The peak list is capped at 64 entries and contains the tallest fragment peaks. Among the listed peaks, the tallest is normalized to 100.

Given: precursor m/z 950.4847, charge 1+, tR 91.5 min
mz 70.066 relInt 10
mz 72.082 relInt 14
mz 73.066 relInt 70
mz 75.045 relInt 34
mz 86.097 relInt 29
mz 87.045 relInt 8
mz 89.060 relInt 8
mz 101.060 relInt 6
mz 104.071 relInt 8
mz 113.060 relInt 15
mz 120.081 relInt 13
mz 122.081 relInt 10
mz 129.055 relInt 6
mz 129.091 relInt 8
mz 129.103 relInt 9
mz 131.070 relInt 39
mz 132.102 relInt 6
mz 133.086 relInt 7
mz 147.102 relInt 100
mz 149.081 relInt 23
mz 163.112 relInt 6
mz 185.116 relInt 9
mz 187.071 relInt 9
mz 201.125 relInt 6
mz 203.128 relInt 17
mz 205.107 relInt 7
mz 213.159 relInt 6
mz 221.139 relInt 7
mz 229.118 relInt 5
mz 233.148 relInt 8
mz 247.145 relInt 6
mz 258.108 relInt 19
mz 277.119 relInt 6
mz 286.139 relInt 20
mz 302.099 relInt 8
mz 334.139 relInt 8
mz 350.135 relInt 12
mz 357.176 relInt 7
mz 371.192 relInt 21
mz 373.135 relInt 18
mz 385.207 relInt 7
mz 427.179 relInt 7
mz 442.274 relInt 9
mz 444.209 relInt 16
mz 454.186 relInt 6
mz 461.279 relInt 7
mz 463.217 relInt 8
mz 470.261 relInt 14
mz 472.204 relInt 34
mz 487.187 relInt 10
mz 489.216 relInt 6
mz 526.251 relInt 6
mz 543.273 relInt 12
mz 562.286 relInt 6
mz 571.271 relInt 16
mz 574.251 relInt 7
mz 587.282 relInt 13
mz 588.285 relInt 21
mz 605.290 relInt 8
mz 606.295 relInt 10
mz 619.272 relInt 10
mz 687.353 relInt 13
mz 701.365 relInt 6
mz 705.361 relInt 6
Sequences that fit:
1. GEDAVVFTI, 0.99
PTMs: none | Precursor mass error: +1.9 ppm | Explained intensity: 20% | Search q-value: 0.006
Identified fragments:
72.082 → Imm-V
86.097 → Imm-L/I
120.081 → Imm-F
132.102 → y1
187.071 → b2
233.148 → y2
302.099 → b3
373.135 → b4
444.209 → a5
461.279 → y4-18
472.204 → b5
571.271 → b6

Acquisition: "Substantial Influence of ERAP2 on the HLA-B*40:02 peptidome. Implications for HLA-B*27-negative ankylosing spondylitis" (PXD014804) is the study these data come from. Species sampled: Homo sapiens. Sample details: strain: HMy2.C1R transfected with HLA-B*40:02; material: B lymphoblastoid cells; extract: HLA class I-bound peptides (W6/32 immunoaffinity, acid elution). These peptides were analyzed without prior protease digestion. Instrument: Q Exactive; fragmentation: HCD.